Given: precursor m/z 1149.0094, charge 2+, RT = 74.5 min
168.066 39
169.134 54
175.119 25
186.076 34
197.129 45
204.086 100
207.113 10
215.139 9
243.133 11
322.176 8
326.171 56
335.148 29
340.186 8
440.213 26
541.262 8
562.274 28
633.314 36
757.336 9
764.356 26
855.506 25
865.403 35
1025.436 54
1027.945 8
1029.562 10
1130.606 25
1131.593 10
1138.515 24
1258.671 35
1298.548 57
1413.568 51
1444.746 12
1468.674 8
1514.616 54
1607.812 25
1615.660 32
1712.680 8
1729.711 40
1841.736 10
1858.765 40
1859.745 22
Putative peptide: ELPVENTTDC[Carbamidomethyl]LC[Carbamidomethyl]TMANIC[Carbamidomethyl]R - 99%
PTMs: carbamidomethylation on C10, carbamidomethylation on C12 and carbamidomethylation on C18
Elemental formula: C91H153N27O34S4
Calculated mass: 2295.9956 Da
Precursor mass error: +3.8 ppm
Matched intensity: 68%
Interpreted peaks:
168.066 39 ?
169.134 54 PV-CO internal
175.119 25 y1
186.076 34 ?
197.129 45 PV internal
204.086 100 ?
207.113 10 ?
215.139 9 a2
243.133 11 b2
322.176 8 b3-H2O
326.171 56 PVE internal
335.148 29 y2
340.186 8 b3
440.213 26 PVEN internal
541.262 8 PVENT internal
562.274 28 y4
633.314 36 y5
757.336 9 ?
764.356 26 y6
855.506 25 ?
865.403 35 y7
1025.436 54 y8
1027.945 8 y17++
1029.562 10 ?
1130.606 25 ?
1131.593 10 ?
1138.515 24 y9
1258.671 35 ?
1298.548 57 y10
1413.568 51 y11
1444.746 12 ?
1468.674 8 ?
1514.616 54 y12
1607.812 25 ?
1615.660 32 y13
1712.680 8 y14-NH3
1729.711 40 y14
1841.736 10 y15-NH3
1858.765 40 y15
1859.745 22 ?

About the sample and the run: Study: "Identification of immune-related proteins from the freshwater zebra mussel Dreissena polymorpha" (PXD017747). Sample origin: Dreissena polymorpha. The enzyme used for digestion was trypsin. The data come from Q Exactive HF.